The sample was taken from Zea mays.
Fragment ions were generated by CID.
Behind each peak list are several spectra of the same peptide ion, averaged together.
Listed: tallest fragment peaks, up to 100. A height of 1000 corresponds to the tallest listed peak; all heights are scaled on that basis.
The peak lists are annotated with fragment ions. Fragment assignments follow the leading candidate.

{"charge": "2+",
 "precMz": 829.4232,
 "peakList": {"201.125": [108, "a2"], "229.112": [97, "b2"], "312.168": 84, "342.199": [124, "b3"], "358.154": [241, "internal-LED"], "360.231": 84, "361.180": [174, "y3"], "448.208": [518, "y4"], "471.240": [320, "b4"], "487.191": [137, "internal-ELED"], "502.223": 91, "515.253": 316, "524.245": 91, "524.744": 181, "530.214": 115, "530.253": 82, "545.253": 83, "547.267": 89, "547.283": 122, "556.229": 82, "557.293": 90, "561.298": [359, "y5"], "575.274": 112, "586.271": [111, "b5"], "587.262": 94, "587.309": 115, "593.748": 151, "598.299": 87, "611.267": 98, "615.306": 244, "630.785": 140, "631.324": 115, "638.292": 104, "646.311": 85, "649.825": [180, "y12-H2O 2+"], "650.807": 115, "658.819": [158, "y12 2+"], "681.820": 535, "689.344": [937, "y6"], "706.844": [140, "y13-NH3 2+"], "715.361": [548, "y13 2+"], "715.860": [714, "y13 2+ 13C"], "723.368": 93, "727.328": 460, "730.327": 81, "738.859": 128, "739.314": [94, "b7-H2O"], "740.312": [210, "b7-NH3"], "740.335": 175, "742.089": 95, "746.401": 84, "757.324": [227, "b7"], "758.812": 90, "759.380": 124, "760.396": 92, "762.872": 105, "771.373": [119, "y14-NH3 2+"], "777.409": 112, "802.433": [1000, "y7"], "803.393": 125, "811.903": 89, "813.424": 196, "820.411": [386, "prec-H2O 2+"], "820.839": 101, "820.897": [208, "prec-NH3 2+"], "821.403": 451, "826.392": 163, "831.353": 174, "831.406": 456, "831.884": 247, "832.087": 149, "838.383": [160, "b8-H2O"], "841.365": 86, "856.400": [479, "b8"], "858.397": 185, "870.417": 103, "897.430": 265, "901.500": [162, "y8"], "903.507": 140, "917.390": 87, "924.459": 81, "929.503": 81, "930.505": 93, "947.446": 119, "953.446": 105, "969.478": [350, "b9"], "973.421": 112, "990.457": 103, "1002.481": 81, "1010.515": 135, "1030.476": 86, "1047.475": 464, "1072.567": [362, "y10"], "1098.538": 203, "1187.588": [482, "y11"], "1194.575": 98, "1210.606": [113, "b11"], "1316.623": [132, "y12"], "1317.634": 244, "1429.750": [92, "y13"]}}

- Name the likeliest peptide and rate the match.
  1. VELEDGNVLQISGER | 0.99

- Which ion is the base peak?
  For m/z 802.433, the assignment is y7: the last 7 residues (LQISGER), charge 1+.

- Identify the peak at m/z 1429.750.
  It is y13 at m/z 1429.750: the last 13 residues (LEDGNVLQISGER), charge 1+.